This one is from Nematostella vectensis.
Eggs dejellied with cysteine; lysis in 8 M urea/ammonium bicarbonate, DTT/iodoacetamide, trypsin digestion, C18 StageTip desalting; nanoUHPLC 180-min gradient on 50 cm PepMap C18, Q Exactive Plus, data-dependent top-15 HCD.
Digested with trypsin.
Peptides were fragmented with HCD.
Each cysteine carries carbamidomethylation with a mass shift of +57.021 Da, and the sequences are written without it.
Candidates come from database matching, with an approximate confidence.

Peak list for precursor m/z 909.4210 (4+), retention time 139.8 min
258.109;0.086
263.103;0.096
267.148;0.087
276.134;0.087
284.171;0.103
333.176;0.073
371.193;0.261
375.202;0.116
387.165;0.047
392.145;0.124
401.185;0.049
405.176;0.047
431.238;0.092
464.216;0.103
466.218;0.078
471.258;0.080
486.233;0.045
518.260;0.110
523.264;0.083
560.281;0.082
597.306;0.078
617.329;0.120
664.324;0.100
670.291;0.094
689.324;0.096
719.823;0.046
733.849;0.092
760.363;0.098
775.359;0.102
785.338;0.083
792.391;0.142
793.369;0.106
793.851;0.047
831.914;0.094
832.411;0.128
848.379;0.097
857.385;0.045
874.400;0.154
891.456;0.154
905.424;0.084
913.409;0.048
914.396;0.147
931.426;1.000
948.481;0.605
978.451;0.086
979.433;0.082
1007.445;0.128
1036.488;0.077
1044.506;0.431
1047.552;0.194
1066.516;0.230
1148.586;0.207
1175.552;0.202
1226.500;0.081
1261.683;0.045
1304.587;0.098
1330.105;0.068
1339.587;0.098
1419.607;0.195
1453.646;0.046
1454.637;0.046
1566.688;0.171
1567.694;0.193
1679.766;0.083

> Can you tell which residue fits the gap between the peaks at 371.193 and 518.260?
Observed difference: 147.067. Matching residue: phenylalanine (F). Residue mass: 147.068.

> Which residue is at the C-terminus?
Lysine, written K.

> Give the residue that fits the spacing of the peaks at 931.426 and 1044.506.
For a gap of 113.080, the match is leucine or isoleucine (L/I), with residue mass 113.084.

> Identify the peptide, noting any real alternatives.
IEQFVICSPHDNISWEIFDEMIGNAEEFHK (high, 99%)

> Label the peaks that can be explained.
[(284.17, "y2"), (431.24, "y3"), (560.28, "y4"), (689.32, "y5"), (760.36, "y6"), (874.40, "y7"), (931.43, "y8"), (466.22, "y8(2+)"), (1044.51, "y9"), (1175.55, "y10"), (1304.59, "y11"), (1419.61, "y12"), (1566.69, "y13"), (1679.77, "y14"), (371.19, "b3"), (518.26, "b4"), (617.33, "b5"), (978.45, "b16(2+)"), (267.15, "y2-NH3"), (857.39, "y7-NH3"), (913.41, "y8-H2O"), (914.40, "y8-NH3"), (905.42, "b15-NH3(2+)"), (258.11, "internal-EQ"), (263.10, "internal-FD"), (276.13, "internal-QF"), (375.20, "internal-QFV"), (387.17, "internal-EQF-H2O"), (392.15, "internal-FDE"), (405.18, "internal-EQF"), (1567.69, "y13 isotope")]

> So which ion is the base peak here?
At m/z 931.426 the ion is y8, which denotes the last 8 residues (GNAEEFHK), charge 1+.